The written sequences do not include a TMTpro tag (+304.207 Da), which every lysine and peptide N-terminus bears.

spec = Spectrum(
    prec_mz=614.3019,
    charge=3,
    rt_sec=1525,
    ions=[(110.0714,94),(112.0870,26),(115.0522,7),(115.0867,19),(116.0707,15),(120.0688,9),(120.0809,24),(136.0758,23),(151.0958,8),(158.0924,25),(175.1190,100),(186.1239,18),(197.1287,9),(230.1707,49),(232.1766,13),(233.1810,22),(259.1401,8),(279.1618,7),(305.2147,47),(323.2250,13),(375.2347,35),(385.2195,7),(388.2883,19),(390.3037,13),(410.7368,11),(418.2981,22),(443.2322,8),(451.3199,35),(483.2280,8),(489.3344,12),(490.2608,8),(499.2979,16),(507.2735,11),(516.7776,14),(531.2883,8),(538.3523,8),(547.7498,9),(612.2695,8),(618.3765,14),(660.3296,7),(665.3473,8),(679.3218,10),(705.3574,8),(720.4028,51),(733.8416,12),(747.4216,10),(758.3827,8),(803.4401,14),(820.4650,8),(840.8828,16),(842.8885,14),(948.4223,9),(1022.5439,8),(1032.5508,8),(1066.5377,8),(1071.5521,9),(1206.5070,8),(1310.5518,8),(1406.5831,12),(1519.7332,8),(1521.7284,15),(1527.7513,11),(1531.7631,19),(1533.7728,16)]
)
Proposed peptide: LAEEESCREDVTR
Confidence in the match: high
Chemical formula: C68[13C]7H126N20[15N]2O29S; Explained intensity: 36%; Backbone bonds with an ion: 8 of 12; Taxon: Homo sapiens; Neutral mass: 1839.884 Da
Assigned peaks:
112.0870 → immonium R-NH3
158.0924 → y1-NH3
175.1190 → y1
259.1401 → y2-NH3
305.2147 → tag ion
375.2347 → y3
390.3037 → a1
418.2981 → b1
483.2280 → y8 2+
489.3344 → b2
490.2608 → y4
547.7498 → y9 2+
612.2695 → y10 2+
618.3765 → b3
733.8416 → b10 2+
747.4216 → b4
758.3827 → y6-NH3
948.4223 → y8-NH3
1206.5070 → y10-NH3
1406.5831 → y12-NH3

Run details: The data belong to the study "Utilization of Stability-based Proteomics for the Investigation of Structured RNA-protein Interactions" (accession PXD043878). This one is from Homo sapiens. Sample details: strain: LNCaP; material: nuclear lysate. The protease used was trypsin. These are HCD spectra acquired on Orbitrap Exploris 480.